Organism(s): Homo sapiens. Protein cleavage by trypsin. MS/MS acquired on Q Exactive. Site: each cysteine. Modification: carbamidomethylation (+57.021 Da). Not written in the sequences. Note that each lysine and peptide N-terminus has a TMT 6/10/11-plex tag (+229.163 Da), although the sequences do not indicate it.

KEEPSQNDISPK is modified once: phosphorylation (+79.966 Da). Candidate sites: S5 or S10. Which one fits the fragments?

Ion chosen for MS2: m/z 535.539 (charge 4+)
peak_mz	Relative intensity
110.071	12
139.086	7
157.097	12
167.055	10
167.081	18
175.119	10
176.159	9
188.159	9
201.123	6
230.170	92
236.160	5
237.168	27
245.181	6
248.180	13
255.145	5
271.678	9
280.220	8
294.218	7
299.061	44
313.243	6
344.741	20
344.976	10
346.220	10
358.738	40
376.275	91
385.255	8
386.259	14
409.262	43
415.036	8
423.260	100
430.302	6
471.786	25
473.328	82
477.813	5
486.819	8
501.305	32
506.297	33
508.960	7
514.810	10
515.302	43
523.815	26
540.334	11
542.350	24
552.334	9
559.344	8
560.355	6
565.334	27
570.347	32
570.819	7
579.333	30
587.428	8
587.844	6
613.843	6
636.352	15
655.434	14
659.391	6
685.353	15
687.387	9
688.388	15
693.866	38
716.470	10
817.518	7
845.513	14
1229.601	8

With the modification on S10 there is a fit to b5²⁺ at 515.302, b6²⁺ at 579.333 and b8²⁺ at 693.866; with it on S5 there is not. KEEPSQNDIS[Phospho]PK, modified at S10.

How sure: 99%
Fragment assignments: cleaved tag (230.170), y2²⁺ (237.168), y3-H3PO4²⁺ (271.678), b1²⁺ (294.218), b2²⁺ (358.738), y1 (376.275), b3²⁺ (423.260), b4²⁺ (471.786), y2 (473.328), b5-H2O²⁺ (506.297), b5²⁺ (515.302), y3-H3PO4 (542.350), b6-NH3²⁺ (570.819), b6²⁺ (579.333), b1 (587.428), b7²⁺ (636.352), y4-H3PO4 (655.434), b8-NH3²⁺ (685.353), b8²⁺ (693.866), b2 (716.470), a3 (817.518), b3 (845.513)